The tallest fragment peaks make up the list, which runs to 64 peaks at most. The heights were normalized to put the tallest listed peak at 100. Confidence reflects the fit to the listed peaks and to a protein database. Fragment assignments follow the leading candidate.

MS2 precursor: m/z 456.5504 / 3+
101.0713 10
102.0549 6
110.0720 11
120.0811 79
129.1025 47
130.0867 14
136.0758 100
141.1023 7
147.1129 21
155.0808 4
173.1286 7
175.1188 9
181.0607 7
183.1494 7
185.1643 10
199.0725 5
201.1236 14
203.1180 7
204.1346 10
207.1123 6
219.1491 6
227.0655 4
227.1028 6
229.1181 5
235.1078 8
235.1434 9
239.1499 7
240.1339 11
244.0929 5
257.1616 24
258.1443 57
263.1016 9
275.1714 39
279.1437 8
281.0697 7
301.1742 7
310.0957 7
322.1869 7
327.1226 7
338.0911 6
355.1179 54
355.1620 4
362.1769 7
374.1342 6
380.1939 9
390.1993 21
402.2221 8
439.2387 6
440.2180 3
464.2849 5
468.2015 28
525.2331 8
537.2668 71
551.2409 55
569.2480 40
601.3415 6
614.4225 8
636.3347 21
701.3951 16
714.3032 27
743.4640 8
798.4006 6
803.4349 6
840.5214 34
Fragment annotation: 147.1129 -> y1; 275.1714 -> y2; 390.1993 -> y3; 537.2668 -> y4; 636.3347 -> y5; 355.1179 -> b2; 468.2015 -> b3; 569.2480 -> b4; 129.1025 -> y1-18; 130.0867 -> y1-17; 257.1616 -> y2-18; 258.1443 -> y2-17; 551.2409 -> b4-18; 714.3032 -> b5-18; 327.1226 -> a2; 235.1078 -> int(FD-28); 244.0929 -> int(DQ); 263.1016 -> int(FD); 525.2331 -> int(YVFD); 101.0713 -> imm Q; 110.0720 -> imm H; 120.0811 -> imm F; 136.0758 -> imm Y
Peptide: (+57.02)-C(+57.02)HLTYVFDQK
Reliability: toss-up
Other possibilities: C(+57.02)H(+57.02)LTYVFDQK (long shot)
Positional isomers that this scan does not fully resolve.

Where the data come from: Sample: Verticillium dahliae JR2. Sample conditions: strain: JR2; material: mycelium; medium: simulated xylem medium; time: 2 days; extract: GFP pull-down eluate. Proteins were proteolysed with trypsin. Mass spectrometer used: Q Exactive HF. Note that fragments of known charge are reported as if singly charged.